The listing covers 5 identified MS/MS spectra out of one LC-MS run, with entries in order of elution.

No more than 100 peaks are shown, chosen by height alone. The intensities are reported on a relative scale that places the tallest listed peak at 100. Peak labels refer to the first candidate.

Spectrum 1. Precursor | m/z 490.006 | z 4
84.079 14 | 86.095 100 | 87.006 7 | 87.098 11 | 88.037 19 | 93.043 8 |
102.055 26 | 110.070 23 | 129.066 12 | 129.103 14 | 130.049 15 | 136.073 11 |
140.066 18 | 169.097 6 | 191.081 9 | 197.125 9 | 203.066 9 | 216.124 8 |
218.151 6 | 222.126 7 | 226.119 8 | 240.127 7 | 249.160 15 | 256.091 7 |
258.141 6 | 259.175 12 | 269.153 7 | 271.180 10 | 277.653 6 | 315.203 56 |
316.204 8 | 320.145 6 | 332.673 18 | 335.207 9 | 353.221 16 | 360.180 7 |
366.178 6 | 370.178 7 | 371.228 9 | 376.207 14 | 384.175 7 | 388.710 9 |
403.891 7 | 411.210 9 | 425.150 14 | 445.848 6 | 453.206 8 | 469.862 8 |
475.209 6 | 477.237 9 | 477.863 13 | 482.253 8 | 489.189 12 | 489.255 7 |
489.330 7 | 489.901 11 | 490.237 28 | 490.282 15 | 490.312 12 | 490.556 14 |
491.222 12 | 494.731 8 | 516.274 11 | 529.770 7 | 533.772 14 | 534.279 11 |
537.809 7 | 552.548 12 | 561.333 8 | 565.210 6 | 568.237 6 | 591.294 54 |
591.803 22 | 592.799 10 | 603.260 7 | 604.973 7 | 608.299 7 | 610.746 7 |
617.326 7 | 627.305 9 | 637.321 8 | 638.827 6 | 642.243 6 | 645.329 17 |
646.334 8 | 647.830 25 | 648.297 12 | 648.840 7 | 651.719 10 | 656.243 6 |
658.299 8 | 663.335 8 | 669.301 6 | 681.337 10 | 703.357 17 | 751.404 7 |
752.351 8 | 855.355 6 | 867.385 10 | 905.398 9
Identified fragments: imm(K-NH3) (84.08) | imm(L/I) (86.10) | imm(L/I) iso1 (87.10) | a1+ (102.06) | imm(H) (110.07) | y1-H2O+ (129.10) | imm(Y) (136.07) | y2+ (218.15) | b2+ (258.14) | y3+ (315.20) | y3+ iso1 (316.20) | b3-H2O+ (353.22) | int DIH (366.18) | b3+ (371.23) | y7++ (376.21) | b6++ (388.71) | int SDIH (453.21) | b4-H2O+ (516.27) | y10++ (533.77) | y11++ (591.29) | y12-H2O++ (638.83) | b5-H2O+ (645.33) | b5-H2O+ iso1 (646.33) | y12++ (647.83) | b5+ (663.34) | y13-H2O++ (703.36) | y7+ (751.40)
Leading candidate: EKLYELDSDIHLADPAK
Conf.: secure, 99%
Runners-up: -
Monoisotopic mass: 1955.9840 Da | Intensity explained: 42% | Protein: ABC transporter substrate-binding protein (HFX_1687, I3R583) | Order not fixed by the main ion series: E1-K2, Y4-E5, S8-I10, H11-D14, A16-K17

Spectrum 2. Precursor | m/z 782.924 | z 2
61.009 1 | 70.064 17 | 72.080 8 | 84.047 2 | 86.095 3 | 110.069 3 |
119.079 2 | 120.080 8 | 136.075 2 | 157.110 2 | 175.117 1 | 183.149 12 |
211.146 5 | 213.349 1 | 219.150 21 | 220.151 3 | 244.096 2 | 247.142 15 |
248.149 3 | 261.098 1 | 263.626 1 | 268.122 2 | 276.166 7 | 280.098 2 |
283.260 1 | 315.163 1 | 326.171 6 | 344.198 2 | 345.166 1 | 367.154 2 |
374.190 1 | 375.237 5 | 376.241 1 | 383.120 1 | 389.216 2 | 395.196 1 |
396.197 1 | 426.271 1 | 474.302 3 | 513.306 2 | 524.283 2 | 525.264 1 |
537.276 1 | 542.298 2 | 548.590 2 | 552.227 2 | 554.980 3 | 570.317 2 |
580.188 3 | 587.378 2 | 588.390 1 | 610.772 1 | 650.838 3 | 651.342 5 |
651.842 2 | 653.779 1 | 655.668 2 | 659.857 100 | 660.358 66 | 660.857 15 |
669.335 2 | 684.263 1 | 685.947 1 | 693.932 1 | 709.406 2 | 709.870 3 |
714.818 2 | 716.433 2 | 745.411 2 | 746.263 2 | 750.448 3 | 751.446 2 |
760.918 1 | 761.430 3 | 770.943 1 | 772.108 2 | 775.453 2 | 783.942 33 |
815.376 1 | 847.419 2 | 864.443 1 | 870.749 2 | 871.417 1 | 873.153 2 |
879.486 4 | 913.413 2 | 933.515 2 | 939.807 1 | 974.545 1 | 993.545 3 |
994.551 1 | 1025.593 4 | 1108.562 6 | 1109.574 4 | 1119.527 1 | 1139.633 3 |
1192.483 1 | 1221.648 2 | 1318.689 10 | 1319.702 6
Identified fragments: imm(P) (70.06) | imm(V) (72.08) | imm(L/I) (86.10) | imm(F) (120.08) | imm(Y) (136.08) | y1+ (175.12) | a2+ (219.15) | a2+ iso1 (220.15) | b2+ (247.14) | y2+ (276.17) | int PLD (326.17) | b3+ (344.20) | y3+ (375.24) | y3+ iso1 (376.24) | y4+ (474.30) | y5+ (587.38) | y11-H2O++ (650.84) | y11-NH3++ (651.34) | y11-NH3++ iso1 (651.84) | y11++ (659.86) | y11++ iso1 (660.36) | y11++ iso2 (660.86) | b6-NH3+ (669.34) | y6+ (750.45) | y6+ iso1 (751.45) | b7+ (815.38) | y7+ (879.49) | y8+ (993.55) | y8+ iso1 (994.55) | y9+ (1108.56) | y9+ iso1 (1109.57) | y10+ (1221.65) | y11+ (1318.69) | y11+ iso1 (1319.70)
Leading candidate: FVPLDNEYLVVTR
Conf.: secure, 99%
Runners-up: -
Monoisotopic mass: 1563.8297 Da | Intensity explained: 68% | Protein: DUF4872 domain-containing protein (HFX_6060, I3RAC7) | Order not fixed by the main ion series: F1-V2

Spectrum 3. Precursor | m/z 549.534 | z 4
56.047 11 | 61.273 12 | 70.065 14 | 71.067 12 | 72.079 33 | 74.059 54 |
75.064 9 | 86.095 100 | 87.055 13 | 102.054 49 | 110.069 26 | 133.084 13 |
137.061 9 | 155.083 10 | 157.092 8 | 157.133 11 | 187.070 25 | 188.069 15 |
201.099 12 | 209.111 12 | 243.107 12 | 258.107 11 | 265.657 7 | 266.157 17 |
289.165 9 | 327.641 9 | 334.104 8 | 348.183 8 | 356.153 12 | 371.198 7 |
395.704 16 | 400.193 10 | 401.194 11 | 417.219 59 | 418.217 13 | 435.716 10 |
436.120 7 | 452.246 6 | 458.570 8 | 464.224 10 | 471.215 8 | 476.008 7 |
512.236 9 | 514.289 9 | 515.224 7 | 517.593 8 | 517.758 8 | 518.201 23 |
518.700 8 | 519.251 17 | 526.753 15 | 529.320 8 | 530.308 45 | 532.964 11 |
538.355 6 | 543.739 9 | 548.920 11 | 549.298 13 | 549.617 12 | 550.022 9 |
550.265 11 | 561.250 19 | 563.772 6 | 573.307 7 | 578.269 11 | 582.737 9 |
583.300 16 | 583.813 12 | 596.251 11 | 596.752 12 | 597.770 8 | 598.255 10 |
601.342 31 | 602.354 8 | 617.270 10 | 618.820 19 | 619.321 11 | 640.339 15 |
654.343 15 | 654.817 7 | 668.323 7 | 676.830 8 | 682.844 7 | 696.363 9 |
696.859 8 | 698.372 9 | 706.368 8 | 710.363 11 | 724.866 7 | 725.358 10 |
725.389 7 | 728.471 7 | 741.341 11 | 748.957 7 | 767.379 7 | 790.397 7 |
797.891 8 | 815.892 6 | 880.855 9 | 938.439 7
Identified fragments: imm(P) (70.07) | imm(T) (74.06) | imm(T) iso1 (75.06) | imm(L/I) (86.10) | imm(N) (87.06) | imm(E) (102.05) | imm(H) (110.07) | y3++ (209.11) | int DAA (258.11) | y4++ (265.66) | y2+ (289.17) | b7++ (395.70) | y3-NH3+ (400.19) | y3+ (417.22) | b8++ (452.25) | y4+ (530.31) | b10++ (583.30) | y5+ (601.34) | b11++ (618.82) | b11++ iso1 (619.32) | b12++ (654.34) | b7+ (790.40) | b15++ (797.89)
Leading candidate: LPEEAIHLFDAATGEALQNR
Conf.: secure, 99%
Runners-up: -
Monoisotopic mass: 2194.1018 Da | Intensity explained: 41% | Protein: ABC-type D-xylose/L-arabinose transporter (ugpC3, I3R8K3) | Order not fixed by the main ion series: L1-H7, F9-D10, T13-E15, N19-R20

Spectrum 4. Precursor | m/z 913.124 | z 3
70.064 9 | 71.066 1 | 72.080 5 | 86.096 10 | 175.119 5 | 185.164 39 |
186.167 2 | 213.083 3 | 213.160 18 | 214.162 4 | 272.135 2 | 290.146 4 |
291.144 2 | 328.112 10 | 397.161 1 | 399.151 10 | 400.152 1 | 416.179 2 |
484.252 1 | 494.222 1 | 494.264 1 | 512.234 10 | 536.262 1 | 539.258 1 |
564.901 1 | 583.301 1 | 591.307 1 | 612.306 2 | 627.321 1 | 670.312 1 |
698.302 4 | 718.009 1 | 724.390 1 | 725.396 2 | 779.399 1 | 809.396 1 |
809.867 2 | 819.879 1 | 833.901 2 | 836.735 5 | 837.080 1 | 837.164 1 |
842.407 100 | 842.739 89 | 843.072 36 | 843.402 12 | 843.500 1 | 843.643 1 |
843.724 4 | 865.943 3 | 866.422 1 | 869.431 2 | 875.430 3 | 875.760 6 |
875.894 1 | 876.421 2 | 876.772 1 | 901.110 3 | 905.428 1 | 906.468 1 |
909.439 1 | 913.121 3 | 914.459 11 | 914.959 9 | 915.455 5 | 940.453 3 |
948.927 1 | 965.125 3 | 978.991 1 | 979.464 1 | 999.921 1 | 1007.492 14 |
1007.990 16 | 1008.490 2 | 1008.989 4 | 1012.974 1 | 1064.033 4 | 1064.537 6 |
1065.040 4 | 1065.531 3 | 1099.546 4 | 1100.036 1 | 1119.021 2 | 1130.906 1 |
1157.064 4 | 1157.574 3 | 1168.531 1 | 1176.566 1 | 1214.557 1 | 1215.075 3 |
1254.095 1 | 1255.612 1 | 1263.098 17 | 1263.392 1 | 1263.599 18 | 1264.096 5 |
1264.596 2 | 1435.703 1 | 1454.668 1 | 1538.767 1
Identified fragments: imm(P) (70.06) | imm(P) iso1 (71.07) | imm(V) (72.08) | imm(L/I) (86.10) | y1+ (175.12) | a2+ (185.16) | a2+ iso1 (186.17) | b2+ (213.16) | b2+ iso1 (214.16) | y2-H2O+ (272.14) | y2+ (290.15) | int PDD (328.11) | int PDDA (399.15) | int PDDA iso1 (400.15) | int PDDAL (512.23) | b7+ (724.39) | y13++ (809.40) | y7-H2O+ (842.41) | y14++ (865.94) | y23+++ (875.43) | y23+++ iso1 (875.76) | prec+++ (913.12) | y16++ (978.99) | b10+ (1007.49) | b10+ iso1 (1008.49) | y18++ (1064.03) | y18++ iso1 (1064.54) | y18++ iso2 (1065.04) | y19++ (1099.55) | y20++ (1157.06) | y20++ iso1 (1157.57) | y21++ (1214.56) | y22-H2O++ (1254.10) | y22++ (1263.10) | y22++ iso1 (1263.60) | y22++ iso2 (1264.10) | y22++ iso3 (1264.60)
Leading candidate: IVPDDALGEPLEEIRTEVNELDDR
Conf.: probable, 90%
Runners-up: -
Monoisotopic mass: 2736.3454 Da | Intensity explained: 55% | Protein: A-type ATP synthase subunit I (atpI, I3R1C6) | Order not fixed by the main ion series: E9-P10, E12-D22

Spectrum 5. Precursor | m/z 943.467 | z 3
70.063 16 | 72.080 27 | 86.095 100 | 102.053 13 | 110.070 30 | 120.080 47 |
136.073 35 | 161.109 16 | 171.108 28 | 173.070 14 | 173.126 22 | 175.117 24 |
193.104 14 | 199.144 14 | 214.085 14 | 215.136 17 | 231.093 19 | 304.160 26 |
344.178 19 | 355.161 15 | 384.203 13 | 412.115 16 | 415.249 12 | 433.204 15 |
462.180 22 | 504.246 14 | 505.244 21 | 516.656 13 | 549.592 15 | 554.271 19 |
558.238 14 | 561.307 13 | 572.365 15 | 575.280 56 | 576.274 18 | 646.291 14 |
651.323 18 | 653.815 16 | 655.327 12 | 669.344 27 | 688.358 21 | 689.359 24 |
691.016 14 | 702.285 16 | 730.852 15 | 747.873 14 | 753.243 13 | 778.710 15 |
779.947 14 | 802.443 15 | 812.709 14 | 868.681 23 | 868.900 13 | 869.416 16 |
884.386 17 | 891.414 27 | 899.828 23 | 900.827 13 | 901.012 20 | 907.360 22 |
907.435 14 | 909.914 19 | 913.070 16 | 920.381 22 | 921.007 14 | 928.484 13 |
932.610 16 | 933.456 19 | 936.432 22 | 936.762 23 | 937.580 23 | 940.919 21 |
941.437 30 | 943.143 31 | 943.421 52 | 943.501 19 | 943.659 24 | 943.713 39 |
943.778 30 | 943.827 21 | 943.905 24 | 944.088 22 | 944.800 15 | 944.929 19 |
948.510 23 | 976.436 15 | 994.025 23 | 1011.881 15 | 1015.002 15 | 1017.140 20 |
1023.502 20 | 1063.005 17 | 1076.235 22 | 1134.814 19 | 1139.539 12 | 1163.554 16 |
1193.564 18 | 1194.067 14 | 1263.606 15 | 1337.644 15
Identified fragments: imm(V) (72.08) | imm(L/I) (86.10) | imm(E) (102.05) | imm(H) (110.07) | imm(F) (120.08) | y1+ (175.12) | a2+ (215.14) | y2+ (304.16) | b3+ (344.18) | y3+ (433.20) | y4+ (504.25) | b5-H2O+ (554.27) | y5-NH3+ (558.24) | y5+ (575.28) | b12++ (669.34) | y6+ (688.36) | b17++ (940.92) | y8+ (948.51) | y21++ (1193.56) | y21++ iso1 (1194.07) | y11+ (1263.61) | b12+ (1337.64)
Leading candidate: LETVESELHDIAVEEGEFLLAAEER
Conf.: secure, 99%
Runners-up: -
Monoisotopic mass: 2827.3763 Da | Intensity explained: 28% | Protein: A-type ATP synthase subunit I (atpI, I3R1C6) | Order not fixed by the main ion series: L1-T3, E5-A12, V13-E14, E15-E17, F18-L19

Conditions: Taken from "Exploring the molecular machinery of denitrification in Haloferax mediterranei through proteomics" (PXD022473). The sample was obtained from Haloferax mediterranei ATCC 33500. Conditions of this sample: strain: R-4 (ATCC 33500); material: membrane fraction (detergent micelles); genotype: wild type; treatment: anaerobic with 50 mM nitrate (denitrifying); time: 6 days anaerobic incubation; medium: 20% salt water with 0.5% yeast extract; extract: Triton X-100 solubilised membrane proteins; method: reversed-phase peptide LC, positive ESI QTOF, Auto MS/MS. Proteins were subjected to digestion with trypsin. The spectra were recorded with CID fragmentation.